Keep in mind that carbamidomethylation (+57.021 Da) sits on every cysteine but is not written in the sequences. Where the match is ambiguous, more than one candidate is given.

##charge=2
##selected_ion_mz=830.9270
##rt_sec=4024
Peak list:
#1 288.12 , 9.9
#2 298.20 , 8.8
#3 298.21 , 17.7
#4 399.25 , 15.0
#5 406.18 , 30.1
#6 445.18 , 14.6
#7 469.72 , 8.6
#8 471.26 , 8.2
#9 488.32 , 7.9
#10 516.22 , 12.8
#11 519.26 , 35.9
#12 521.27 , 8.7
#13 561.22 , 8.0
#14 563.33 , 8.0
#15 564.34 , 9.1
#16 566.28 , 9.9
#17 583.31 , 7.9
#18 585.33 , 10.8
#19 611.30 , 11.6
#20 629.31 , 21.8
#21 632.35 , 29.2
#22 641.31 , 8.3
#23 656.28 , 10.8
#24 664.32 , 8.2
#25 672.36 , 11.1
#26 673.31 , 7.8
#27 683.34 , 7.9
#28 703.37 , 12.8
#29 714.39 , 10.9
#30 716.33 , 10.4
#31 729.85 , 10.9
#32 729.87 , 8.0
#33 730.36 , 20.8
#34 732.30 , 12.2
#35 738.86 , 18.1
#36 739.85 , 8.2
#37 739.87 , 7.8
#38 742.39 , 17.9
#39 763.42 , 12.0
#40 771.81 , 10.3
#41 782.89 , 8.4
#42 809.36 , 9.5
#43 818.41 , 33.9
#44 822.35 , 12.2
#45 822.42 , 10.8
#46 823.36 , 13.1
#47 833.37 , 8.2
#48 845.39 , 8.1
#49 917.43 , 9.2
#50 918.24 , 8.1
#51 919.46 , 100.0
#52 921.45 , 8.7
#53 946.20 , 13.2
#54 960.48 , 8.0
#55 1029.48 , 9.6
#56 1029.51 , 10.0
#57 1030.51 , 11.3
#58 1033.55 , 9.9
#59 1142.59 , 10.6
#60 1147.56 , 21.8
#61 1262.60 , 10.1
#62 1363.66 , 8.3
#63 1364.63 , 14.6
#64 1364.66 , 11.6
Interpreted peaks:
- 406.18: y3
- 519.26: y4
- 632.35: y5
- 818.41: y7
- 919.46: y8
- 1147.56: y10
- 1262.60: y11
- 1363.66: y12
- 738.86: y13^2
- 298.21: b3
- 399.25: b4
- 629.31: b6
- 742.39: b7
- 1029.51: b10
- 1142.59: b11
- 729.87: y13-H2O^2
- 730.36: y13-NH3^2
- 611.30: b6-H2O
- 822.42: precursor-NH3^2
- 288.12: internal TDA
- 1030.51: b10 iso1
- 1364.66: y12 iso1
Potential peptides:
* ALITDDLTDAIICAR (confidence 99%)
Mods: only the fixed ones
Precursor error: -6.5 ppm
Cleavages seen: 10 of 14
Stretches of unproven order: A1-L2, D9-A10, C13-R15

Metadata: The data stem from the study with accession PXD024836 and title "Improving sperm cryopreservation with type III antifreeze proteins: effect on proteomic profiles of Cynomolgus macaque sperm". Sample details: organism: Macaca fascicularis; material: sperm. Peptides were produced with trypsin as the protease. MS/MS acquired on timsTOF Pro.